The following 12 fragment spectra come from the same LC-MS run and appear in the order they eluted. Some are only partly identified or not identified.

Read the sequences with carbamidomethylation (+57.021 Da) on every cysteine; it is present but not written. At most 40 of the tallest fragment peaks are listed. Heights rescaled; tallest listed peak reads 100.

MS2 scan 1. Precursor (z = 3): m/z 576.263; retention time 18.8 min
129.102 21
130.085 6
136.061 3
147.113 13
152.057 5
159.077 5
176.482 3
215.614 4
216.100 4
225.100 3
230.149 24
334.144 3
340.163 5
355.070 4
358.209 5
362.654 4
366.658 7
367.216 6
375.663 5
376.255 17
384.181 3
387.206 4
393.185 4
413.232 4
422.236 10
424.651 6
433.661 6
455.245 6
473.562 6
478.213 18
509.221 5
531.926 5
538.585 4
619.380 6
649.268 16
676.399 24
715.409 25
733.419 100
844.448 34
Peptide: ASS[+79.9663]HSSQTQGGGSVTKK
Certainty: doubtful, 30%
Alternative assignments: ASSHSS[+79.9663]QTQGGGSVTKK [doubtful, 30%]; ASSHS[+79.9663]SQTQGGGSVTKK [doubtful, 25%]; AS[+79.9663]SHSSQTQGGGSVTKK [doubtful, 5%]
Annotation (best match): 129.10 -> y1-H2O | 130.09 -> y1-NH3 | 147.11 -> y1 | 159.08 -> b2 | 216.10 -> internal SQ | 225.10 -> internal HS | 230.15 -> internal TK | 334.14 -> b7-H3PO4 2+ | 358.21 -> y8-H2O 2+ | 367.22 -> y8 2+ | 376.26 -> y3 | 422.24 -> y9-H2O 2+ | 424.65 -> b8-H2O 2+ | 433.66 -> b8 2+ | 619.38 -> y6 | 676.40 -> y7 | 715.41 -> y8-H2O | 733.42 -> y8 | 844.45 -> y9-NH3

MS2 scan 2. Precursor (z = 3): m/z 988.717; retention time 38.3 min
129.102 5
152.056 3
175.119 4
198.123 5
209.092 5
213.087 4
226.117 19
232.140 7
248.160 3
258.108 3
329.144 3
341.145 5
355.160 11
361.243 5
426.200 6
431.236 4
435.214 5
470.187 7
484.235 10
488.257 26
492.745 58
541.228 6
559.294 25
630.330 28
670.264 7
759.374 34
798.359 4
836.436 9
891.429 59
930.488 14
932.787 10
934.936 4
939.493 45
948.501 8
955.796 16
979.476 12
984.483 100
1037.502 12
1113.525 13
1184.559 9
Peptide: [+42.0106]-TTES[+79.9663]GSDS[+79.9663]ESKPDQEAEPQEAAGAQGR
Certainty: doubtful, 15%
Alternative assignments: [+42.0106]-TTES[+79.9663]GS[+79.9663]DSESKPDQEAEPQEAAGAQGR [doubtful, 15%]; [+42.0106]-TTESGS[+79.9663]DS[+79.9663]ESKPDQEAEPQEAAGAQGR [doubtful, 10%]; [+42.0106]-TT[+79.9663]ESGSDS[+79.9663]ESKPDQEAEPQEAAGAQGR [doubtful, 5%]; something else [tentative, 55%]
Annotation (best match): 175.12 -> y1 | 198.12 -> internal PQ-CO | 213.09 -> internal PD | 226.12 -> internal PQ | 232.14 -> y2 | 258.11 -> internal QE | 329.14 -> internal QEA | 341.15 -> internal PDQ | 355.16 -> internal EPQ | 426.20 -> internal AEPQ | 431.24 -> y4 | 435.21 -> y9-H2O 2+ | 470.19 -> internal PDQE | 484.24 -> y10-NH3 2+ | 488.26 -> y5 | 492.75 -> y10 2+ | 559.29 -> y6 | 630.33 -> y7 | 670.26 -> internal PDQEAE | 759.37 -> y8 | 891.43 -> y17 2+ | 934.94 -> y18 2+ | 984.48 -> y10 | 1113.53 -> y11 | 1184.56 -> y12

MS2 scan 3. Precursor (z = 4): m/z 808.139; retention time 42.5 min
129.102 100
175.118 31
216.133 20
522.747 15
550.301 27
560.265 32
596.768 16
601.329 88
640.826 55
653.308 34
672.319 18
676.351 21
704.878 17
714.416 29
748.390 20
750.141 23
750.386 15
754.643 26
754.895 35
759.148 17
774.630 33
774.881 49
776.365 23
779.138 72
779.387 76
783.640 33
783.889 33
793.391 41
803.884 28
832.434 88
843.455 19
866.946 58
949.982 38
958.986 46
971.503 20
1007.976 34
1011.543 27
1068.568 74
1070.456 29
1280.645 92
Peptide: QGRPS[+79.9663]PTSPVKPSS[+79.9663]PASKPDGPAELPLTDR
Certainty: tentative, 40%
Alternative assignments: QGRPSPTS[+79.9663]PVKPSS[+79.9663]PASKPDGPAELPLTDR [tentative, 40%]; QGRPSPT[+79.9663]SPVKPSS[+79.9663]PASKPDGPAELPLTDR [doubtful, 5%]; something else [doubtful, 15%]
Annotation (best match): 175.12 -> y1 | 216.13 -> internal SK | 601.33 -> y5 | 640.83 -> y12 2+ | 672.32 -> y19 3+ | 704.88 -> y13 2+ | 714.42 -> y6 | 748.39 -> y14 2+ | 783.64 -> precursor-H3PO4 4+ | 783.89 -> precursor-H3PO4 4+ isotope | 793.39 -> b8-H3PO4 | 803.88 -> precursor-NH3 4+ | 832.43 -> y16 2+ | 843.46 -> y7 | 866.95 -> y17-H3PO4 2+ | 958.99 -> y19-H3PO4 2+ | 1007.98 -> y19 2+ | 1011.54 -> y9 | 1068.57 -> y10 | 1070.46 -> b10-NH3 | 1280.65 -> y12

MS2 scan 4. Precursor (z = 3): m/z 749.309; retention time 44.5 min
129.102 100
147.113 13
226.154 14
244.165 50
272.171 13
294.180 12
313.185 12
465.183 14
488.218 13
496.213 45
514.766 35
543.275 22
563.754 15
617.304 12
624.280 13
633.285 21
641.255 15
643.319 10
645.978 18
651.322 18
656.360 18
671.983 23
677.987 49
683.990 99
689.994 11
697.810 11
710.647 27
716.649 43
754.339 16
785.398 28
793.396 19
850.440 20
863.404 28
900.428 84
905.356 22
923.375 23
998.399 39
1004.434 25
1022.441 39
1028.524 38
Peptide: GGSGS[+79.9663]HNWGTVKDELTES[+79.9663]PK
Certainty: tentative, 60%
Alternative assignments: GGS[+79.9663]GSHNWGTVKDELTES[+79.9663]PK [doubtful, 35%]
Annotation (best match): 129.10 -> y1-H2O | 147.11 -> y1 | 226.15 -> y2-H2O | 244.17 -> y2 | 313.19 -> y3-H3PO4 | 465.18 -> b6-H3PO4 | 514.77 -> y9-H3PO4 2+ | 543.28 -> y5-H3PO4 | 563.75 -> y9 2+ | 633.29 -> b13-H3PO4 2+ | 641.26 -> y5 | 656.36 -> y6-H3PO4 | 697.81 -> b14-H3PO4 2+ | 716.65 -> precursor-H3PO4 3+ | 754.34 -> y6 | 785.40 -> y7-H3PO4 | 793.40 -> y14-H3PO4 2+ | 900.43 -> y8-H3PO4 | 923.38 -> b10-H3PO4 | 998.40 -> y8 | 1022.44 -> b11-H3PO4 | 1028.52 -> y9-H3PO4

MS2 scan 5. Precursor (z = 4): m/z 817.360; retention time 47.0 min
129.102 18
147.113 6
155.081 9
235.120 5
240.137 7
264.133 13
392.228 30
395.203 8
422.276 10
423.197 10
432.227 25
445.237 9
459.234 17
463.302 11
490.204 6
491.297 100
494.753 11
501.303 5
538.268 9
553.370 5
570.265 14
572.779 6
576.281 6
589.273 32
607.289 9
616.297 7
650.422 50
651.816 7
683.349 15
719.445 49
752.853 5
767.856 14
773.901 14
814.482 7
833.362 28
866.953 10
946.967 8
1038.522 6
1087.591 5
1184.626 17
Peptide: GPLNS[+79.9663]ESSNQS[+79.9663]LCSVGSLSDKEVETPEKK
Certainty: doubtful, 20%
Alternative assignments: GPLNS[+79.9663]ESS[+79.9663]NQSLCSVGSLSDKEVETPEKK [doubtful, 15%]; GPLNS[+79.9663]ES[+79.9663]SNQSLCSVGSLSDKEVETPEKK [doubtful, 15%]; GPLNSES[+79.9663]SNQS[+79.9663]LCSVGSLSDKEVETPEKK [doubtful, 15%]; something else [doubtful, 35%]
Annotation (best match): 129.10 -> y1-H2O | 147.11 -> y1 | 155.08 -> b2 | 501.30 -> y4 | 773.90 -> y14 2+ | 866.95 -> y16 2+ | 946.97 -> y17 2+ | 1087.59 -> y9 | 1184.63 -> y10-H2O

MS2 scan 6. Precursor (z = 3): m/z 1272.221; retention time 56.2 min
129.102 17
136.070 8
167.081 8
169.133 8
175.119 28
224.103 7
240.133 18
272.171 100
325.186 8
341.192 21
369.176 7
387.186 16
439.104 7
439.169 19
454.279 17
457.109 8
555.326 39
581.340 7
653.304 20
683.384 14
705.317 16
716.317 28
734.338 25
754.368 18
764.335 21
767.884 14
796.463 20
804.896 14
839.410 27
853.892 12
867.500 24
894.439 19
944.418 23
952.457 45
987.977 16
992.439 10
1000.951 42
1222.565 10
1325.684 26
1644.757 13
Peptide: EKEPSYPMPVQETQAPES[+79.9663]PGENSEQALQTLS[+79.9663]PR
Certainty: fairly confident, 85%
Alternative assignments: something else [doubtful, 15%]
Annotation: 175.12 -> y1 | 240.13 -> b2-H2O | 272.17 -> y2 | 325.19 -> internal PVQ | 341.19 -> y3-H3PO4 | 369.18 -> b3-H2O | 387.19 -> b3 | 439.17 -> y3 | 454.28 -> y4-H3PO4 | 555.33 -> y5-H3PO4 | 653.30 -> y5 | 683.38 -> y6-H3PO4 | 716.32 -> b6-H2O | 734.34 -> b6 | 764.34 -> y6-NH3 | 796.46 -> y7-H3PO4 | 804.90 -> y15-H3PO4 2+ | 853.89 -> y15 2+ | 867.50 -> y8-H3PO4 | 894.44 -> y7 | 944.42 -> b8-H2O | 1222.57 -> y10 | 1325.68 -> y12-H3PO4 | 1644.76 -> b14

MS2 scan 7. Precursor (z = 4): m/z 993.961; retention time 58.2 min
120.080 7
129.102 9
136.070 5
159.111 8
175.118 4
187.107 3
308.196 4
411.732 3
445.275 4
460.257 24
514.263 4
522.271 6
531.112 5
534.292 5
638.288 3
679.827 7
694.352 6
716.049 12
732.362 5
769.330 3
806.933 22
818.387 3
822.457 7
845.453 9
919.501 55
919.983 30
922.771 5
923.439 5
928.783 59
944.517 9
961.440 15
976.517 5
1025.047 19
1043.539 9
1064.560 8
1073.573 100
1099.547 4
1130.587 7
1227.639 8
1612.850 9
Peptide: GDDY[+79.9663]FNYNVQQTSTNPPLPEPGYFTKPPIAAHASR
Certainty: leaning, 80%
Alternative assignments: GDDYFNY[+79.9663]NVQQTSTNPPLPEPGYFTKPPIAAHASR [doubtful, 5%]; something else [doubtful, 15%]
Annotation (best match): 120.08 -> imm F | 175.12 -> y1 | 308.20 -> internal PPL | 411.73 -> y8 2+ | 460.26 -> y9 2+ | 531.11 -> b4 | 534.29 -> internal PPLPE | 694.35 -> internal PGYFTK | 716.05 -> y20 3+ | 806.93 -> y15 2+ | 822.46 -> y8 | 919.50 -> y9 | 919.98 -> y17 2+ | 976.52 -> y18 2+ | 1025.05 -> y19 2+ | 1064.56 -> y20-H2O 2+ | 1073.57 -> y20 2+ | 1130.59 -> y21 2+ | 1612.85 -> y15

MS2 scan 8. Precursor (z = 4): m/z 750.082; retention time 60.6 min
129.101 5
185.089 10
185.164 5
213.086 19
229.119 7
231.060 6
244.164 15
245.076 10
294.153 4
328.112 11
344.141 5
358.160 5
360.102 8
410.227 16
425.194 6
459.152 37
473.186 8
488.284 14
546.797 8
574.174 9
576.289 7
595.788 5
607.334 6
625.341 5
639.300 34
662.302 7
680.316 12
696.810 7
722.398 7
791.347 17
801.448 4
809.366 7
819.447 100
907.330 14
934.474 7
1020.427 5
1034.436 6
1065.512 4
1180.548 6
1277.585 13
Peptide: VGHMSS[+79.9663]VELDDELLDPDMDPPHPFPK
Certainty: tentative, 55%
Alternative assignments: VGHMS[+79.9663]SVELDDELLDPDMDPPHPFPK [tentative, 45%]
Annotation (best match): 129.10 -> a2 | 185.09 -> internal DP-CO | 213.09 -> internal DP | 229.12 -> internal VE | 231.06 -> internal DD | 244.16 -> y2 | 245.08 -> internal DE | 294.15 -> b3 | 328.11 -> internal DPD | 344.14 -> internal LDD | 358.16 -> internal ELD | 360.10 -> internal DDE | 410.23 -> y7 2+ | 425.19 -> b4 | 459.15 -> internal DPDM | 473.19 -> internal ELDD | 488.28 -> y4 | 576.29 -> internal PPHPF | 625.34 -> y5 | 639.30 -> y11 2+ | 680.32 -> b7-H3PO4 | 696.81 -> y12 2+ | 722.40 -> y6 | 809.37 -> b8-H3PO4 | 819.45 -> y7 | 907.33 -> b8 | 934.47 -> y8 | 1020.43 -> b9 | 1065.51 -> y9 | 1180.55 -> y10 | 1277.59 -> y11

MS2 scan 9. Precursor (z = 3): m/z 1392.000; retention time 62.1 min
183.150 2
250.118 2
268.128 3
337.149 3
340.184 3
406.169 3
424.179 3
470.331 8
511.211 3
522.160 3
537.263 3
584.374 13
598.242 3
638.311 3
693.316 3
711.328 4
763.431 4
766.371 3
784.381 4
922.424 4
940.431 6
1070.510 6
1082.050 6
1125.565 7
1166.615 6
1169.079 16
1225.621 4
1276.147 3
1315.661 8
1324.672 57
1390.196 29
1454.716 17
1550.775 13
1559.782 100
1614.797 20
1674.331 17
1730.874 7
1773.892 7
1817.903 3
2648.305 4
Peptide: SSS[+79.9663]PTSSLTQPIEMPTLSSSPTEERPTVGPGQQDNPLLK
Certainty: tentative, 60%
Alternative assignments: SS[+79.9663]SPTSSLTQPIEMPTLSSSPTEERPTVGPGQQDNPLLK [doubtful, 15%]; S[+79.9663]SSPTSSLTQPIEMPTLSSSPTEERPTVGPGQQDNPLLK [doubtful, 5%]; something else [doubtful, 20%]
Annotation (best match): 340.18 -> internal PIE | 470.33 -> y4 | 522.16 -> b5-H2O | 584.37 -> y5 | 1082.05 -> y20 2+ | 1125.57 -> y21 2+ | 1166.62 -> y11 | 1169.08 -> y22 2+ | 1225.62 -> y23 2+ | 1276.15 -> y24 2+ | 1315.66 -> y25-H2O 2+ | 1324.67 -> y25 2+ | 1390.20 -> y26 2+ | 1454.72 -> y27 2+ | 1550.78 -> y29-H2O 2+ | 1559.78 -> y29 2+ | 1614.80 -> y30-H2O 2+ | 1674.33 -> y31 2+ | 1730.87 -> y32 2+ | 1817.90 -> y34 2+

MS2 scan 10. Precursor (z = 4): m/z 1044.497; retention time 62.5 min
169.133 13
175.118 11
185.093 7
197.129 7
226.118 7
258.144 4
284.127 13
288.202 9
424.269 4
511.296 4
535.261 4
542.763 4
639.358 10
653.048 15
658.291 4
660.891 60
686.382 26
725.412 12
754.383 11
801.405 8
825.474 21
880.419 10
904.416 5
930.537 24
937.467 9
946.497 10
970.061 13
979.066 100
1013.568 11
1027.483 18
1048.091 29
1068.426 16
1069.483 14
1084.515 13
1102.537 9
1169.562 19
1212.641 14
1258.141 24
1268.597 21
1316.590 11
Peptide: RGPLSQNGSFGPS[+79.9663]PVSGGECS[+79.9663]PPLTVEPPVRPLSATLNR
Certainty: tentative, 60%
Alternative assignments: RGPLSQNGSFGPSPVS[+79.9663]GGECS[+79.9663]PPLTVEPPVRPLSATLNR [doubtful, 20%]; something else [doubtful, 20%]
Annotation (best match): 169.13 -> internal PV-CO | 175.12 -> y1 | 197.13 -> internal PV | 424.27 -> b4 | 511.30 -> b5 | 542.76 -> b11-NH3 2+ | 639.36 -> b6 | 653.05 -> y18 3+ | 660.89 -> y12 2+ | 725.41 -> y13 2+ | 825.47 -> y15 2+ | 880.42 -> b9-NH3 | 930.54 -> y17 2+ | 937.47 -> y26 3+ | 970.06 -> y18-H2O 2+ | 979.07 -> y18 2+ | 1013.57 -> y19-H3PO4 2+ | 1027.48 -> b10-NH3 | 1084.52 -> b11-NH3

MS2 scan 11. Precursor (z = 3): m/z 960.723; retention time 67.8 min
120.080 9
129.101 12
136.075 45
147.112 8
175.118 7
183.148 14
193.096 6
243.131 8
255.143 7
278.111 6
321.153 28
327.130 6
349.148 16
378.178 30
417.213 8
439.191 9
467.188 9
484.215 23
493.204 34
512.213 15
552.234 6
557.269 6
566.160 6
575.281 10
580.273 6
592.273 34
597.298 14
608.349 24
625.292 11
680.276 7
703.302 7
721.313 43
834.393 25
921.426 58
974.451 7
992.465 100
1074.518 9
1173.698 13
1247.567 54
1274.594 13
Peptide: AGGYYLEEDTLS[+79.9663]EGS[+79.9663]GVASLEVDCAK
Certainty: tentative, 50%
Alternative assignments: AGGYYLEEDT[+79.9663]LSEGS[+79.9663]GVASLEVDCAK [doubtful, 35%]; something else [doubtful, 15%]
Annotation (best match): 129.10 -> y1-H2O | 136.08 -> imm Y | 147.11 -> y1 | 243.13 -> internal LE | 278.11 -> internal GGY | 321.15 -> a4 | 327.13 -> internal YY | 349.15 -> b4 | 378.18 -> y3 | 484.22 -> a5 | 493.20 -> y4 | 512.21 -> b5 | 592.27 -> y5 | 597.30 -> a6 | 625.29 -> b6 | 703.30 -> y6-H2O | 721.31 -> y6 | 834.39 -> y7 | 921.43 -> y8 | 974.45 -> y9-H2O | 992.47 -> y9 | 1274.59 -> y13-H3PO4

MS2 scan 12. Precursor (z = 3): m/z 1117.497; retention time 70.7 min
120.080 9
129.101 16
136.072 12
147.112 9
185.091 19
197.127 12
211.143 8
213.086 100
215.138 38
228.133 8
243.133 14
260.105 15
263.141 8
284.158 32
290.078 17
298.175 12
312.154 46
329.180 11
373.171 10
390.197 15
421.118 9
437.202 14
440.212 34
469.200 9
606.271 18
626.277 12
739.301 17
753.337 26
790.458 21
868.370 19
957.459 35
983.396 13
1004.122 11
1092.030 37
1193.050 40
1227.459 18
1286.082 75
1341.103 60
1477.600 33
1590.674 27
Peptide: ELPDVQGESDSIS[+79.9663]PLLLHLEDDDFSENEK
Certainty: leaning, 70%
Alternative assignments: ELPDVQGESDS[+79.9663]ISPLLLHLEDDDFSENEK [doubtful, 25%]
Annotation (best match): 120.08 -> imm F | 129.10 -> y1-H2O | 147.11 -> y1 | 185.09 -> internal PD-CO | 211.14 -> internal LP | 213.09 -> internal PD | 215.14 -> a2 | 228.13 -> internal VQ | 243.13 -> b2 | 312.15 -> internal PDV | 373.17 -> y3-NH3 | 390.20 -> y3 | 437.20 -> b4-H2O | 440.21 -> internal PDVQ | 606.27 -> y5 | 626.28 -> internal PDVQGE | 739.30 -> y12 2+ | 753.34 -> y6 | 868.37 -> y7 | 957.46 -> y16 2+ | 983.40 -> y8 | 1092.03 -> y19-H3PO4 2+ | 1193.05 -> y21-H3PO4 2+ | 1227.46 -> y10 | 1286.08 -> y23-H3PO4 2+ | 1477.60 -> y12 | 1590.67 -> y13

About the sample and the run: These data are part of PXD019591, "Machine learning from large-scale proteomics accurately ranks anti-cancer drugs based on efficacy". The sample comes from Homo sapiens. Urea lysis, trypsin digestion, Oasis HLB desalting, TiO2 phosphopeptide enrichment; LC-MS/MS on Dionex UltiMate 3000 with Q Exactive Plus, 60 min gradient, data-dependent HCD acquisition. Conditions of this sample: material: cancer cell line. Digestion was done with trypsin. The peptides were measured on Q Exactive Plus.